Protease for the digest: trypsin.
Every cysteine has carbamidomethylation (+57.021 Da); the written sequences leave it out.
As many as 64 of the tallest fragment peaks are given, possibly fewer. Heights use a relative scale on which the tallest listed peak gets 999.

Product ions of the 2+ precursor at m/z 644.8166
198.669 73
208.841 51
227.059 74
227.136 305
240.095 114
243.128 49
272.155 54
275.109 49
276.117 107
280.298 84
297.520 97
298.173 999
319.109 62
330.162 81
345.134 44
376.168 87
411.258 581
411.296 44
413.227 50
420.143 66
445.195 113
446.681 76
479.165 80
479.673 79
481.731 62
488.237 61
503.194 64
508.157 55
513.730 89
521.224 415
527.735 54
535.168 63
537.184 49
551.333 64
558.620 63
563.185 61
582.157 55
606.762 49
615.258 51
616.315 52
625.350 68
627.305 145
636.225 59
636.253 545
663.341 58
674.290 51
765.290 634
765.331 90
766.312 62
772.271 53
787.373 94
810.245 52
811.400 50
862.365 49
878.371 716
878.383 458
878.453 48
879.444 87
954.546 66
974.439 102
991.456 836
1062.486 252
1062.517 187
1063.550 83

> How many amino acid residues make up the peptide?
Its length is 10 residues.

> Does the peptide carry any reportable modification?
Affirmative: acetylation on the N-terminus.

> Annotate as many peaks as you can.
227.136 b2; 298.173 b3; 411.258 b4; 411.296 internal LALL; 521.224 y3; 636.253 y4; 765.290 y5; 878.383 y6; 974.439 y7-NH3; 991.456 y7; 1062.517 y8

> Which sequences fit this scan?
(+42.01)-ALALLEDWCR
Probability correct: 99%

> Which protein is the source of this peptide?
Paraneoplastic antigen Ma2 (PNMA2, Q9UL42), residues 2 to 11.

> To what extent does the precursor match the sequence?
The calculated m/z equals 644.8214; accordingly, the error equals -7.4 ppm.